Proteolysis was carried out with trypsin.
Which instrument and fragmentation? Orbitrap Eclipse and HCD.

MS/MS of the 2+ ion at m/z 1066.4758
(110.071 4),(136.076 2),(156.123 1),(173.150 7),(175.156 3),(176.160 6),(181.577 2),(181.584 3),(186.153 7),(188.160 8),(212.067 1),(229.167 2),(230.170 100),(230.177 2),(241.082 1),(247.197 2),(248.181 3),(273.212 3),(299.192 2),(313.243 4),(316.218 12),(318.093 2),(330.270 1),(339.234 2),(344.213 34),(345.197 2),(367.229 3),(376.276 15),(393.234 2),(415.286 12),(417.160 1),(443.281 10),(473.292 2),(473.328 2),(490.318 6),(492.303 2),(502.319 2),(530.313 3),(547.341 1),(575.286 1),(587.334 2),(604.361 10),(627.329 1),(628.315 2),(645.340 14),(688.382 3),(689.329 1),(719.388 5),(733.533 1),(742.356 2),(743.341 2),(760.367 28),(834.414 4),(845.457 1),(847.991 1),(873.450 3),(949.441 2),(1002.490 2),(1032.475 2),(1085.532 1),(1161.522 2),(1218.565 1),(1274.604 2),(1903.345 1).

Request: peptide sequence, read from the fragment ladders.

The precursor has m/z 1066.4758 and charge 2+, which gives a neutral mass of 2130.937 Da.

y ions, from the C-terminus, starting at water plus a proton (19.018):
y1 376.276: +357.258 = K(+229.16)
y2 490.318: +114.042 = N
y3 604.361: +114.043 = N
y4 719.388: +115.027 = D
y5 834.414: +115.026 = D
y6 949.441: +115.027 = D
Delta mass, final y ion to intact peptide (MH+): 1182.50 = residues not identified by this step

b ions in order from the N-terminus, measured from a proton (1.007):
b1 344.213: +343.206 = N with the terminal +229.16
b2 443.281: +99.068 = V
b3 530.313: +87.032 = S
b4 645.340: +115.027 = D
b5 760.367: +115.027 = D
b6 873.450: +113.083 = L/I
b7 1002.490: +129.040 = E

From b 1002.490, y 949.441 and the neutral mass: 181.02 = T(+79.97)

Assigned peptide [TMT6plex]-NVSDDIET[Phospho]DDDNNK[TMT6plex], theoretical mass 2130.936 Da. Note that the steps do not separate L from I.

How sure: 99%
Fragment annotation: 230.170 is tag ion | 316.218 is a1 | 318.093 is int SDD | 344.213 is b1 | 376.276 is y1 | 415.286 is a2 | 417.160 is int VSDD | 443.281 is b2 | 473.292 is y2-17 | 490.318 is y2 | 502.319 is a3 | 530.313 is b3 | 587.334 is y3-17 | 604.361 is y3 | 627.329 is b4-18 | 628.315 is b4-17 | 645.340 is b4 | 719.388 is y4 | 742.356 is b5-18 | 743.341 is b5-17 | 760.367 is b5 | 834.414 is y5 | 845.457 is a6 | 873.450 is b6 | 949.441 is y6 | 1002.490 is b7 | 1032.475 is y7-98 | 1085.532 is b8-98 | 1161.522 is y8-98 | 1274.604 is y9-98